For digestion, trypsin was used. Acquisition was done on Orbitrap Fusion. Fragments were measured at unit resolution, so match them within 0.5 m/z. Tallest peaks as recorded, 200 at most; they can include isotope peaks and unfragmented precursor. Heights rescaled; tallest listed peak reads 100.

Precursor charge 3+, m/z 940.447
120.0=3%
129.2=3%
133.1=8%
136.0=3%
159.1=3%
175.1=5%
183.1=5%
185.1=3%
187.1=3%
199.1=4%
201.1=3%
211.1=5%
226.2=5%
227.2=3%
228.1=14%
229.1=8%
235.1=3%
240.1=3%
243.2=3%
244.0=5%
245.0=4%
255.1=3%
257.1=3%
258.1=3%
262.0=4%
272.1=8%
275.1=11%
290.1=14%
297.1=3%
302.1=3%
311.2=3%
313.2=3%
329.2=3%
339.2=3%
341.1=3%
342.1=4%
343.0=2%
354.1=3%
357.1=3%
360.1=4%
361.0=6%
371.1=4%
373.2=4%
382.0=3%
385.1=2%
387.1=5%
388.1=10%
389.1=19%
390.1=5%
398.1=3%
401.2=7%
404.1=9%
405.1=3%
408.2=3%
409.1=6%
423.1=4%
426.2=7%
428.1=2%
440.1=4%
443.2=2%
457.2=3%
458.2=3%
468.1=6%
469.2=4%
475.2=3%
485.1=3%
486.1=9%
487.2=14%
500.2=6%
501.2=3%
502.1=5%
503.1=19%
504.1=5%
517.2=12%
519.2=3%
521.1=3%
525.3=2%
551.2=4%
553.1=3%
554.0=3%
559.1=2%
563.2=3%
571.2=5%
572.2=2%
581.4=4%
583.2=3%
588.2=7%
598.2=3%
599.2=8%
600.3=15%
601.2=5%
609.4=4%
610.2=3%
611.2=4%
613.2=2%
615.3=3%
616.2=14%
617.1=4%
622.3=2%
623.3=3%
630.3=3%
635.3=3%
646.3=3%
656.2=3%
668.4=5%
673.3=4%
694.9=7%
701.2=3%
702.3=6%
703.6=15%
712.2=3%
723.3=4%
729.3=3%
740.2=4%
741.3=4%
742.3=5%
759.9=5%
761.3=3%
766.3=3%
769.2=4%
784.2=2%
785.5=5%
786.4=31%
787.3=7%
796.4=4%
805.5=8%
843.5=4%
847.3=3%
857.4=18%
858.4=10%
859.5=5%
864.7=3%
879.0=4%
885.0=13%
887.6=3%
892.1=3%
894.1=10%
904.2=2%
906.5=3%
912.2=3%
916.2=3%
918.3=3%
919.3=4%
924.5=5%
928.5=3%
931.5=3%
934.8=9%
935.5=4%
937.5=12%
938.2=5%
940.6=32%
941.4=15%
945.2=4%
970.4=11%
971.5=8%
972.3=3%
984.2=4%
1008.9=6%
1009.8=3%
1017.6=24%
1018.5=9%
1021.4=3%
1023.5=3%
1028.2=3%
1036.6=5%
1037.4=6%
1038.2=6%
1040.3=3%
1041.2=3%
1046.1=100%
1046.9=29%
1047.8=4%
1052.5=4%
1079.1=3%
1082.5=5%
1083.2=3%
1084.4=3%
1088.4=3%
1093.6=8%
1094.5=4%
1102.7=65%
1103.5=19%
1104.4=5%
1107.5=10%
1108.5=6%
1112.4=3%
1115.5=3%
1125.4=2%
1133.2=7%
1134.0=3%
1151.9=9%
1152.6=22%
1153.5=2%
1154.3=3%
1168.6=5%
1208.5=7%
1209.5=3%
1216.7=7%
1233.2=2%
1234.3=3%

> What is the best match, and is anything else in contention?
#1 INC(cam)EVIGC(cam)STDSQFTHLAWINTPR (prob. 0.99)

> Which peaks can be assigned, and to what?
120.0 = Imm-F, 159.1 = Imm-W, 175.1 = y1, 228.1 = b2, 272.1 = y2, 373.2 = y3, 388.1 = b3, 487.2 = y4, 517.2 = b4, 599.2 = b5-NH3, 600.3 = y5, 601.2 = y5 isotope, 616.2 = b5, 617.1 = b5 isotope, 786.4 = y6 or b7, 857.4 = y7, 858.4 = y7 isotope, 885.0 = y15-H2O++, 894.1 = y15++, 937.5 = y16++, 970.4 = y8, 971.5 = y8 isotope, 1017.6 = y17++ or b18++, 1046.1 = y18++, 1093.6 = y19-H2O++, 1102.7 = y19++, 1107.5 = y9, 1108.5 = y9 isotope, 1151.9 = y20++

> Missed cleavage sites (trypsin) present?
None present.

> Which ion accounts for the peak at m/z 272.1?
Identity of m/z 272.1: y2 - the last 2 residues (PR), charge 1+.

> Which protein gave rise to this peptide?
Peroxiredoxin 2 (Prx2, Q9V3P0, Drosophila melanogaster), residues 64 to 87 (other genes whose proteins hold it: 1).

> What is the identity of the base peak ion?
The peak at m/z 1046.1 belongs to y18++, i.e. the last 18 residues (GCSTDSQFTHLAWINTPR), charge 2+.